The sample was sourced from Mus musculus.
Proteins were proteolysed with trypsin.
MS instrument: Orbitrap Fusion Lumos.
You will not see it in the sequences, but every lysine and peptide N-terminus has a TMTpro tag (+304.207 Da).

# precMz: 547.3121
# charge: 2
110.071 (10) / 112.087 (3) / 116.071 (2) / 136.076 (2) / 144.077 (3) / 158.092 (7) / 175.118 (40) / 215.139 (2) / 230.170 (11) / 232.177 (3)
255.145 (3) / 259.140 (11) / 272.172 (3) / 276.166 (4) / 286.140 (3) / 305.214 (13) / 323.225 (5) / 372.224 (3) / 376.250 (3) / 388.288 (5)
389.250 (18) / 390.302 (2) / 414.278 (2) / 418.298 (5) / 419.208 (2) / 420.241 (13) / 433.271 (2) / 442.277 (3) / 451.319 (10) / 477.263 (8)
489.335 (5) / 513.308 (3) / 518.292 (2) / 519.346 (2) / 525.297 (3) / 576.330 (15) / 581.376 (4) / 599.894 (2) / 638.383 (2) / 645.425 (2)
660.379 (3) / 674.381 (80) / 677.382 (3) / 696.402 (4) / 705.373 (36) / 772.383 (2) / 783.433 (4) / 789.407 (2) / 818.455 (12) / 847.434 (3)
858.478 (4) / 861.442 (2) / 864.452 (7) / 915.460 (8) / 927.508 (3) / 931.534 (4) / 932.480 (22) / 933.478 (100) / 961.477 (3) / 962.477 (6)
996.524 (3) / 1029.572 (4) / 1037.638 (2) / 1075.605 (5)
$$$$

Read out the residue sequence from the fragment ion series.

The neutral mass calculated from the precursor m/z 547.3121 and charge 2+ is 1092.610 Da.

Reading the y ions from the C-terminus, with water plus a proton (19.018) as the start:
y1 175.118: +156.100 = R
y2 276.166: +101.048 = T
y3 389.250: +113.084 = L/I
y4 518.292: +129.042 = E
y 674.381: +156.089 = maybe R, or G + V; order not shown
Interval from the last y ion to the full peptide (MH+): 419.24 = D with the terminal +304.21

b ions: N-terminus first, starting mass one proton (1.007):
b1 420.241: +419.234 = D with the terminal +304.21
b2 477.263: +57.022 = G
b3 576.330: +99.067 = V
b4 705.373: +129.043 = E
b5 818.455: +113.082 = L/I
Whole peptide (MH+, less water) minus the last b ion: 257.15 = maybe R + T; order not shown

DGVELTR matches; calculated mass 1092.610 Da. Telling L from I takes more than these masses.

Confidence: 98%
Annotated peaks: 112.087 is Imm-R-NH3, 158.092 is y1-NH3, 175.118 is y1, 215.139 is internal LT, 259.140 is y2-NH3, 276.166 is y2, 286.140 is internal GVE, 305.214 is tag ion, 372.224 is y3-NH3, 389.250 is y3, 420.241 is b1, 477.263 is b2, 518.292 is y4, 576.330 is b3, 674.381 is y6, 677.382 is a4, 705.373 is b4, 818.455 is b5